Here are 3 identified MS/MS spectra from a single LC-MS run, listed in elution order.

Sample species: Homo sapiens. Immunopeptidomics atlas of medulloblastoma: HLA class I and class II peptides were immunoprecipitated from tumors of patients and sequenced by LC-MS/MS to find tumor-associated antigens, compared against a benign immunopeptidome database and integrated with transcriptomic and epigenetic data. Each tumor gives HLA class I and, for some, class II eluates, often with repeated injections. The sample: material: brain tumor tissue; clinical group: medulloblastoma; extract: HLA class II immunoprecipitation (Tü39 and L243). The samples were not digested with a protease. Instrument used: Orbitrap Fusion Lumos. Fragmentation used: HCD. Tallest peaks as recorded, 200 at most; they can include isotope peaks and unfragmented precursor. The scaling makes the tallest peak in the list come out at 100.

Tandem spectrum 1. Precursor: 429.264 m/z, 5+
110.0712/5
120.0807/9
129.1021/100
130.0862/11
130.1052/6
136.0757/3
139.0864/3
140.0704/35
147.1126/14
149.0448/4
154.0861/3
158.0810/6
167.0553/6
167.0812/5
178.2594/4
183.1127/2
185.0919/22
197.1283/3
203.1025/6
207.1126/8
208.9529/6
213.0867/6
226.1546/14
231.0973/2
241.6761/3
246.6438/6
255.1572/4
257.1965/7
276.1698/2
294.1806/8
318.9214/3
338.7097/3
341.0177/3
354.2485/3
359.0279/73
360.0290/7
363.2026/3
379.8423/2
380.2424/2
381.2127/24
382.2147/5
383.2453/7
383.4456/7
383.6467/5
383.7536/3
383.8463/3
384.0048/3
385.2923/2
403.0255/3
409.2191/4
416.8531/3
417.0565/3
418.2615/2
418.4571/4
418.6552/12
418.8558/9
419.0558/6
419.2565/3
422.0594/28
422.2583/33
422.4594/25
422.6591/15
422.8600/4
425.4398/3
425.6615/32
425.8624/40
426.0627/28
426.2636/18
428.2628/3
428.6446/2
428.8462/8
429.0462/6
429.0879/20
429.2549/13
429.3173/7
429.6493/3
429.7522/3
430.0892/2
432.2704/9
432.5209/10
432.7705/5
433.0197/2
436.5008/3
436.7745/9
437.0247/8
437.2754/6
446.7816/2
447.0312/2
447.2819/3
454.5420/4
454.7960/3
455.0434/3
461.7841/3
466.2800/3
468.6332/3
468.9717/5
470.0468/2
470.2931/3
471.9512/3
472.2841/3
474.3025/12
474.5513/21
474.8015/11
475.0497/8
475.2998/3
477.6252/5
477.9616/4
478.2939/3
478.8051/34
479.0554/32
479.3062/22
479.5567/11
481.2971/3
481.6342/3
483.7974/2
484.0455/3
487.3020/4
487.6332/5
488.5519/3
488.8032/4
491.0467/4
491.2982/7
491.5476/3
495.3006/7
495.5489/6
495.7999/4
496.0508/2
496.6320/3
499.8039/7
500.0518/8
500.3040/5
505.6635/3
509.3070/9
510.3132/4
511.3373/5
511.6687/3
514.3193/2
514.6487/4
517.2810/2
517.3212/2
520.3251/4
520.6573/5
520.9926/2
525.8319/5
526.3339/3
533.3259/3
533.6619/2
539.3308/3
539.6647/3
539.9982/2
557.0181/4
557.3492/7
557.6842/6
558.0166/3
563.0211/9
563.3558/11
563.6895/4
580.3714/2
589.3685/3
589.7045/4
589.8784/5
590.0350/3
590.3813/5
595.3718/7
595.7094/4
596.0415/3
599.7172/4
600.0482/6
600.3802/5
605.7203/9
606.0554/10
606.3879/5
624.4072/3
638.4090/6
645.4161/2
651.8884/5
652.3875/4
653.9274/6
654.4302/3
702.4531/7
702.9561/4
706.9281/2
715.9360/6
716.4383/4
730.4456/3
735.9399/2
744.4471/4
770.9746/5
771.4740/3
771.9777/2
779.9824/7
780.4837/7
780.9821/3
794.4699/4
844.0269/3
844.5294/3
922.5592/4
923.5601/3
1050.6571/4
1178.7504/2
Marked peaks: 120.0807 (imm(F)), 129.1021 (y1-H2O), 130.0862 (y1-NH3), 130.1052 (y1-H2O isotope), 147.1126 (y1), 203.1025 (a2), 213.0867 (b2-H2O), 231.0973 (b2), 246.6438 (y4-NH3 2+), 255.1572 (y4 2+), 276.1698 (y2-H2O), 294.1806 (y2), 354.2485 (internal PKK), 363.2026 (y3-H2O), 381.2127 (y3), 382.2147 (y3 isotope), 383.2453 (y15 5+), 383.4456 (y15 5+ isotope), 383.6467 (y15 5+ 2nd isotope), 383.8463 (y15 5+ 3rd isotope), 385.2923 (internal KKK), 425.6615 (parent-H2O 5+), 425.8624 (parent-NH3 5+), 426.0627 (parent-NH3 5+ isotope), 426.2636 (parent-NH3 5+ 2nd isotope), 432.2704 (internal KRF), 477.6252 (y11 3+), 477.9616 (y11 3+ isotope), 478.2939 (y11 3+ 2nd isotope), 491.2982 (y4-H2O), 509.3070 (y4), 510.3132 (y4 isotope), 520.3251 (y12 3+), 520.6573 (y12 3+ isotope), 520.9926 (y12 3+ 2nd isotope), 563.0211 (y13 3+), 563.3558 (y13 3+ isotope), 563.6895 (y13 3+ 2nd isotope), 605.7203 (y14 3+), 606.0554 (y14 3+ isotope), 606.3879 (y14 3+ 2nd isotope), 651.8884 (y10 2+), 652.3875 (y10 2+ isotope), 706.9281 (y11-H2O 2+), 715.9360 (y11 2+), 716.4383 (y11 2+ isotope), 744.4471 (b12-H2O 2+), 770.9746 (y12-H2O 2+), 771.4740 (y12-H2O 2+ isotope), 771.9777 (y12-H2O 2+ 2nd isotope), 779.9824 (y12 2+), 780.4837 (y12 2+ isotope), 780.9821 (y12 2+ 2nd isotope), 844.0269 (y13 2+), 844.5294 (y13 2+ isotope)
Proposed sequence: ETPKKKKKRFSFKKSFK [0.99]

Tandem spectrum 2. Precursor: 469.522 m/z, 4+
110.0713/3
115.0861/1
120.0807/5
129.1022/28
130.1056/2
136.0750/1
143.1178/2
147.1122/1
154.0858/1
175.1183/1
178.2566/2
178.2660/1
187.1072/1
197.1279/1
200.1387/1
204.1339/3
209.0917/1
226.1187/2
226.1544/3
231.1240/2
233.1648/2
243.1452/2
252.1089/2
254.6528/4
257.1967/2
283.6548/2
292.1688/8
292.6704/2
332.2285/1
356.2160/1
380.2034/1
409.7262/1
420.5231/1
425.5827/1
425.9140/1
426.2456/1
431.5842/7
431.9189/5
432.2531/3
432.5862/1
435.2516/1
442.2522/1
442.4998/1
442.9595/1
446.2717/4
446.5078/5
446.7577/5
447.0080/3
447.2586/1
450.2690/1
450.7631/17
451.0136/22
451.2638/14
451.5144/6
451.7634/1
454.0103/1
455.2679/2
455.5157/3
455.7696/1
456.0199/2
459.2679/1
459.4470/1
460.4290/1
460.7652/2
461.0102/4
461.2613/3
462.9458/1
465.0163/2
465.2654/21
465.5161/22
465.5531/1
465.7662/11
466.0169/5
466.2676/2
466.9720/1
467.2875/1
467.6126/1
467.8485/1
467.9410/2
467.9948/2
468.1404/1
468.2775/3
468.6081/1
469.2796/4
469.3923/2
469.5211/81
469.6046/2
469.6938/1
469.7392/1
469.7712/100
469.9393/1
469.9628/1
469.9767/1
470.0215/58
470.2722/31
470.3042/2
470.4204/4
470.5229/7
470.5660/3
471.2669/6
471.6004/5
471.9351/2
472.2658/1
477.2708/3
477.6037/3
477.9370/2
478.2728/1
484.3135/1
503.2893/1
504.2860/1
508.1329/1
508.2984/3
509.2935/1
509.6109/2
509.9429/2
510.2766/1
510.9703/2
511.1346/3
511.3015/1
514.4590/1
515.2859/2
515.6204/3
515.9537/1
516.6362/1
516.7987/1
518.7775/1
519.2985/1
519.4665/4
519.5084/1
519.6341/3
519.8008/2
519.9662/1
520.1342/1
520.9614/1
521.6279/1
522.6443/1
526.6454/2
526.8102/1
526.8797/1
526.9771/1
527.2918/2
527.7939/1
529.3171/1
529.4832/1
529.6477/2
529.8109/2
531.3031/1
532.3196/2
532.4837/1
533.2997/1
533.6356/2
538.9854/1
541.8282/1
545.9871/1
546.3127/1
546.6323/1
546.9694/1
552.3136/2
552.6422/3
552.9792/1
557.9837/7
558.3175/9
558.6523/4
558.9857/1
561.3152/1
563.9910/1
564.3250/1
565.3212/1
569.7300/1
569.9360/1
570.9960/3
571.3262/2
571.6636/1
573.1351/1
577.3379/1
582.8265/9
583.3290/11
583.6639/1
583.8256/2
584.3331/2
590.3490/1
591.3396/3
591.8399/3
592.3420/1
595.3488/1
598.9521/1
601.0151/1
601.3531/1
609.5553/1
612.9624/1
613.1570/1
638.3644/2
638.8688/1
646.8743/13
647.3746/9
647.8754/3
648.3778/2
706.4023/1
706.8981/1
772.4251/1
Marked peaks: 110.0713 (imm(H)), 120.0807 (imm(F)), 187.1072 (y2-NH3), 204.1339 (y2), 233.1648 (a2), 283.6548 (y5-NH3 2+), 292.1688 (y5 2+), 292.6704 (y5 2+ isotope), 332.2285 (y3), 356.2160 (y6 2+), 380.2034 (internal KHN), 409.7262 (b6 2+), 431.5842 (b10 3+), 431.9189 (b10 3+ isotope), 432.2531 (b10 3+ 2nd isotope), 432.5862 (b10 3+ 3rd isotope), 446.2717 (y4), 465.0163 (parent-H2O 4+), 465.2654 (parent-NH3 4+), 465.5161 (parent-NH3 4+ isotope), 465.7662 (parent-NH3 4+ 2nd isotope), 466.0169 (parent-NH3 4+ 3rd isotope), 469.5211 (parent 4+), 477.2708 (b11 3+), 477.6037 (b11 3+ isotope), 477.9370 (b11 3+ 2nd isotope), 478.2728 (b11 3+ 3rd isotope), 508.2984 (internal KKHN), 515.2859 (b12 3+), 515.6204 (b12 3+ isotope), 515.9537 (b12 3+ 2nd isotope), 518.7775 (b8 2+), 529.3171 (y9 2+), 531.3031 (b4), 557.9837 (b13 3+), 558.3175 (b13 3+ isotope), 558.6523 (b13 3+ 2nd isotope), 558.9857 (b13 3+ 3rd isotope), 582.8265 (b9 2+), 583.3290 (y5), 584.3331 (y5 isotope), 638.3644 (b10-NH3 2+), 638.8688 (b10-NH3 2+ isotope), 646.8743 (b10 2+), 647.3746 (b10 2+ isotope), 647.8754 (b10 2+ 2nd isotope), 648.3778 (b10 2+ 3rd isotope), 706.4023 (b11-H2O 2+), 706.8981 (b11-H2O 2+ isotope), 772.4251 (b12 2+)
Proposed sequence: FLRNMRFAKKHNKKG [0.99]

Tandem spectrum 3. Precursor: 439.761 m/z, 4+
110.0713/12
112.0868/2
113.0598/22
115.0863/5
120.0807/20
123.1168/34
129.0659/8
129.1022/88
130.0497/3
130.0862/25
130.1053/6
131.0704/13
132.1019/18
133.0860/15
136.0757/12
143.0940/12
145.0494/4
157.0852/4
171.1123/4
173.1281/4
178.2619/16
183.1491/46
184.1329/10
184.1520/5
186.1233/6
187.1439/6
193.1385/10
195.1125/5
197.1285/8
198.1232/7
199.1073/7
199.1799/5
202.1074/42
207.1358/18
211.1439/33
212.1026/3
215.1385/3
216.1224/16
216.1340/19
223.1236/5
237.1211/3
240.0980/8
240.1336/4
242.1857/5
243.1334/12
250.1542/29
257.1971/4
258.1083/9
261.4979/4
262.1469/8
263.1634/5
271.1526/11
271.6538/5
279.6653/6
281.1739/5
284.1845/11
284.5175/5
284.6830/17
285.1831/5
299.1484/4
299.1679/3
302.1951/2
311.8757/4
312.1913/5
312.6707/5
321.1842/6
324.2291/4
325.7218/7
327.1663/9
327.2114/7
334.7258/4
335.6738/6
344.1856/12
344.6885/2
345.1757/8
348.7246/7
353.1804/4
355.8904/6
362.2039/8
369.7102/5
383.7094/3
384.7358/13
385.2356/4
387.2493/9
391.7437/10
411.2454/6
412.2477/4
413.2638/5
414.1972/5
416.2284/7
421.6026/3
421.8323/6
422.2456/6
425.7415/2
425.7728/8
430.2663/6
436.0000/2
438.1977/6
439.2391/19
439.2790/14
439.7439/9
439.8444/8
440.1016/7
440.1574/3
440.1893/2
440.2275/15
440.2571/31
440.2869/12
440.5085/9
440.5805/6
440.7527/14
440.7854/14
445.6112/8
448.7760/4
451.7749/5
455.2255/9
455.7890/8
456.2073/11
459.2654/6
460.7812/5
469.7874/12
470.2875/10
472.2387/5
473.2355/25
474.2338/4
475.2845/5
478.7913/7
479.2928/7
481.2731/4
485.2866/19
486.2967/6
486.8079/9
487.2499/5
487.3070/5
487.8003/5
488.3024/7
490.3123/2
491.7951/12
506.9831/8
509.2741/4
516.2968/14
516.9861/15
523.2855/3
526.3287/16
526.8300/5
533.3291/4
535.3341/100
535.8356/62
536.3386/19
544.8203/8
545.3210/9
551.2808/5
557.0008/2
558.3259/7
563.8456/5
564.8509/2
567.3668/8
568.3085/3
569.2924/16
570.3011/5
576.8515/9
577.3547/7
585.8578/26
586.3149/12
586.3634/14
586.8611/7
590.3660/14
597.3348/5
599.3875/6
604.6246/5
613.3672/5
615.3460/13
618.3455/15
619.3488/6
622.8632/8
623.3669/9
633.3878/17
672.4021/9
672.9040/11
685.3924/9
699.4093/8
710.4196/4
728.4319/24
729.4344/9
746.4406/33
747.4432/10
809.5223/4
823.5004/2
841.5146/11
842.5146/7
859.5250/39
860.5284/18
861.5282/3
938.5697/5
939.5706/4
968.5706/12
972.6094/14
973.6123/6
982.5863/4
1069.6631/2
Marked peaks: 132.1019 (y1), 198.1232 (b2-H2O), 199.1073 (b2-NH3), 216.1340 (b2), 237.1211 (b4 2+), 243.1334 (y2-H2O), 312.1913 (internal LTP), 324.2291 (internal PLI), 327.1663 (b3-H2O), 335.6738 (b6-NH3 2+), 344.1856 (b6 2+), 344.6885 (b6 2+ isotope), 345.1757 (b3), 383.7094 (b7-H2O 2+), 430.2663 (y8 2+), 455.2255 (b4-H2O), 456.2073 (b4-NH3), 472.2387 (y5-H2O), 473.2355 (b4), 486.8079 (y9 2+), 487.3070 (y9 2+ isotope), 526.3287 (y10-H2O 2+), 526.8300 (y10-H2O 2+ isotope), 535.3341 (y10 2+), 535.8356 (y10 2+ isotope), 536.3386 (y10 2+ 2nd isotope), 557.0008 (y15 3+), 558.3259 (a5), 568.3085 (b5-H2O), 569.2924 (b5-NH3), 570.3011 (b5-NH3 isotope), 576.8515 (y11-H2O 2+), 577.3547 (y11-H2O 2+ isotope), 585.8578 (y11 2+), 586.3149 (b5), 586.3634 (y11 2+ isotope), 586.8611 (y11 2+ 2nd isotope), 618.3455 (y6), 619.3488 (y6 isotope), 728.4319 (y7-H2O), 729.4344 (y7-H2O isotope), 746.4406 (y7), 747.4432 (y7 isotope), 841.5146 (y8-H2O), 842.5146 (y8-H2O isotope), 859.5250 (y8), 860.5284 (y8 isotope), 861.5282 (y8 2nd isotope), 972.6094 (y9), 973.6123 (y9 isotope), 1069.6631 (y10)
Proposed sequence: SKEQLTPLIKKAGTEL [0.98]